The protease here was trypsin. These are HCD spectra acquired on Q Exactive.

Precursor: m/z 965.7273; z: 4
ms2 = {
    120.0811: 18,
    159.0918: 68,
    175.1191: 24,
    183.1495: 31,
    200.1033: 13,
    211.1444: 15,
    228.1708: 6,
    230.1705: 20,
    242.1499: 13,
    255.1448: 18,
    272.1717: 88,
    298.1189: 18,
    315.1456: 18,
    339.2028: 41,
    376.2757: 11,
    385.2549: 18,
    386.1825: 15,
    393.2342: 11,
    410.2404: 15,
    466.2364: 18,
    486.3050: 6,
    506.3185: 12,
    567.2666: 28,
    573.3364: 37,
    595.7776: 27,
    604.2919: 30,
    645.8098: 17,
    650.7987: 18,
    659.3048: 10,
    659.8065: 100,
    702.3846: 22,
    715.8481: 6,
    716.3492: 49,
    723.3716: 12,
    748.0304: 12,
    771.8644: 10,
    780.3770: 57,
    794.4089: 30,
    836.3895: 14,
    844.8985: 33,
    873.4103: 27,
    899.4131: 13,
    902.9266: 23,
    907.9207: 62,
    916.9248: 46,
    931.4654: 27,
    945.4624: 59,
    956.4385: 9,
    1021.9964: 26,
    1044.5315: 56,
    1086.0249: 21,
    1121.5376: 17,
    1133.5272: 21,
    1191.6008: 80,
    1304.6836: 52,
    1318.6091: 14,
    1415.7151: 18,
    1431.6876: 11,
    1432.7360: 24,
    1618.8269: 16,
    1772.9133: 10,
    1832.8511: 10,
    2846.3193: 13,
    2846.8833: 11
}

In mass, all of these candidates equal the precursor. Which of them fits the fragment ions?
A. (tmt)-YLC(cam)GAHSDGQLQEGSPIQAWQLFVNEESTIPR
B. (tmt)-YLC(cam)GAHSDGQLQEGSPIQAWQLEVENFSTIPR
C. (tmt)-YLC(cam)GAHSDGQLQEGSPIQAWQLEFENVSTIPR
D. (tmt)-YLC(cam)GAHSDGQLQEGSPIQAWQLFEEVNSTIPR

(tmt)-YLC(cam)GAHSDGQLQEGSPIQAWQLFVNEESTIPR, listed as A.

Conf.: confident
Assigned peaks: 120.0811 [imm. F] | 159.0918 [imm. W] | 175.1191 [y1] | 183.1495 [internal PI-CO] | 200.1033 [internal QA] | 211.1444 [internal PI] | 230.1705 [whole tag] | 242.1499 [internal QL] | 255.1448 [y2-NH3] | 272.1717 [y2] | 315.1456 [internal WQ] | 339.2028 [internal PIQ] | 385.2549 [y3] | 386.1825 [internal QAW] | 393.2342 [b1] | 410.2404 [internal PIQA] | 466.2364 [b6++] | 486.3050 [y4] | 506.3185 [b2] | 567.2666 [b8++] | 573.3364 [y5] | 595.7776 [b9++] | 650.7987 [b10-H2O++] | 659.8065 [b10++] | 702.3846 [y6] | 716.3492 [b11++] | 723.3716 [b4] | 771.8644 [b12-NH3++] | 780.3770 [b12++] | 794.4089 [b5] | 836.3895 [b13-NH3++] | 844.8985 [b13++] | 873.4103 [b14++] | 907.9207 [b15-H2O++] | 916.9248 [b15++] | 931.4654 [b6] | 945.4624 [y8] | 956.4385 [b16-H2O++] | 1021.9964 [b17++] | 1044.5315 [y9] | 1086.0249 [b18++] | 1121.5376 [b19++] | 1133.5272 [b8] | 1191.6008 [y10] | 1304.6836 [y11] | 1318.6091 [b10] | 1415.7151 [y12-NH3] | 1431.6876 [b11] | 1432.7360 [y12] | 1618.8269 [y13] | 1832.8511 [b15]